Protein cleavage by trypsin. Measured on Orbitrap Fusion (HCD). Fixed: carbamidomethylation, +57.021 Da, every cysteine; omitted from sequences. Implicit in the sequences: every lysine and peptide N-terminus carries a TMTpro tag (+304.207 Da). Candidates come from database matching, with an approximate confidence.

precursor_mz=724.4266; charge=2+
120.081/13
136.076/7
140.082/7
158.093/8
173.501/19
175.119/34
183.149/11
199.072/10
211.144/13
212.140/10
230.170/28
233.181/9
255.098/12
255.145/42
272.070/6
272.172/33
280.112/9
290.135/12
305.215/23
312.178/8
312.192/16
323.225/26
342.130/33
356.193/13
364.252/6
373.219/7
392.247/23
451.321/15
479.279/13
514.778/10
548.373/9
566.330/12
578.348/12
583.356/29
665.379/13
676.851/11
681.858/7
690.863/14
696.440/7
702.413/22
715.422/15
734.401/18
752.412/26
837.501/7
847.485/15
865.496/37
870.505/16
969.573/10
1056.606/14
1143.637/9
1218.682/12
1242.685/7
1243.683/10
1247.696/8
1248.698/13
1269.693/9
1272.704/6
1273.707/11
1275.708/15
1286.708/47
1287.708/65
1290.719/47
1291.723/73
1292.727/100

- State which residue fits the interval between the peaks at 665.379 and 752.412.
  Measured gap 87.033 versus residue mass 87.032: a match to serine (S).

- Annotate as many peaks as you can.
  - y1 +R, 175.12
- y2 +P, 272.17
- y3 +T, 373.22
- y5 +PL, 583.36
- y6 +L, 696.44
- y8 +SS, 870.51
- y9 +V, 969.57
- y10 +S, 1056.61
- b1 +S, 392.25
- b2 +S, 479.28
- b3 +V, 578.35
- b4 +S, 665.38
- b5 +S, 752.41
- b6 +L, 865.50
- y1-NH3, 158.09
- y2-NH3, 255.15
- y3-NH3, 356.19
- y5-NH3, 566.33
- b5-H2O, 734.40
- b6-H2O, 847.49
- a1, 364.25
- a6, 837.50
- prec-H2O++, 715.42
- PLT internal, 312.19
- tag ion, 305.22

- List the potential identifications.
  * SSVSSLPLTPR (0.99)

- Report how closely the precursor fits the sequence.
  Theory gives m/z 724.4256; the error is then +1.4 ppm.

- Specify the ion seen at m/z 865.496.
  That's b6 at m/z 865.496, in other words the first 6 residues (SSVSSL), charge 1+.

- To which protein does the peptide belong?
  SRC kinase signaling inhibitor 1 (Srcin1, A0ABK0LBK2), residues 1162 to 1172.